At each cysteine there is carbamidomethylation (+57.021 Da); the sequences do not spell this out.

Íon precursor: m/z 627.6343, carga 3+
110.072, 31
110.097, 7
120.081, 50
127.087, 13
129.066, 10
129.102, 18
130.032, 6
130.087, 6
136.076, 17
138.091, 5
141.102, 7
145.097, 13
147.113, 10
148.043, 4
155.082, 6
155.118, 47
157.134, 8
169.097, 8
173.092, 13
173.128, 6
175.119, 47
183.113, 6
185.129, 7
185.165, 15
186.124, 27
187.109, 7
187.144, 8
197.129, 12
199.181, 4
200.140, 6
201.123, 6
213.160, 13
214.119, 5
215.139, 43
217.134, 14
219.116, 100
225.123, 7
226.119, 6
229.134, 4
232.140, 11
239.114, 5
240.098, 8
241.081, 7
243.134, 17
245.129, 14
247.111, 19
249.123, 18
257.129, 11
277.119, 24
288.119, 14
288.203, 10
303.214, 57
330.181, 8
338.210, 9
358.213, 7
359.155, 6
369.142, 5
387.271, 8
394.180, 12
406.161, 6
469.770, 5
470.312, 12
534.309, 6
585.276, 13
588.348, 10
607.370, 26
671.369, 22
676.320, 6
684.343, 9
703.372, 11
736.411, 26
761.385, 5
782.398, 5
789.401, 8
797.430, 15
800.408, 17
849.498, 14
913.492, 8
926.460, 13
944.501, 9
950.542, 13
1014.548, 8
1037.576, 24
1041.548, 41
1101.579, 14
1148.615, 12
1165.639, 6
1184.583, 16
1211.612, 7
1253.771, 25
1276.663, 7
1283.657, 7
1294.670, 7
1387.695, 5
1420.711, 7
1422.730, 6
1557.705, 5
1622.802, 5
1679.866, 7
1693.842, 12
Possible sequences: {"M[Oxidation]VFEEQSTIEHM[Oxidation]VLR": "99%"}
Modifications: oxidation on M1 and oxidation on M12 | Bonds covered: 11 of 14 | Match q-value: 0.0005 | Observed mass: 1879.881 Da | Order not shown by the fragments: M1-V2, E4-Q6
Marked peaks: 175.119 (y1), 288.203 (y2), 387.271 (y3), 534.309 (y4), 671.369 (y5), 800.408 (y6), 913.492 (y7), 1014.548 (y8), 1101.579 (y9), 247.111 (b2), 394.180 (b3), 470.312 (y4-CH4SO), 607.370 (y5-CH4SO), 736.411 (y6-CH4SO), 782.398 (y6-H2O), 849.498 (y7-CH4SO), 950.542 (y8-CH4SO), 1037.576 (y9-CH4SO), 1165.639 (y10-CH4SO), 1211.612 (y10-H2O), 1294.670 (y11-CH4SO), 183.113 (b2-CH4SO), 330.181 (b3-CH4SO), 219.116 (a2), 406.161 (internal-FEE), 110.072 (H immonium), 120.081 (F immonium)

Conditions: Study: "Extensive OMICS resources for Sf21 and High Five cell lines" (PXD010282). Species listed for the study: Spodoptera frugiperda and Trichoplusia ni. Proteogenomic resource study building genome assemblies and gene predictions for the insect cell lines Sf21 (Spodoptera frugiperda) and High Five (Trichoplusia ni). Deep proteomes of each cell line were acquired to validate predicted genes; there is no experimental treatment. Digestion was done with trypsin. Processing: isotope clusters collapsed and converted to charge 1; other peaks left as measured.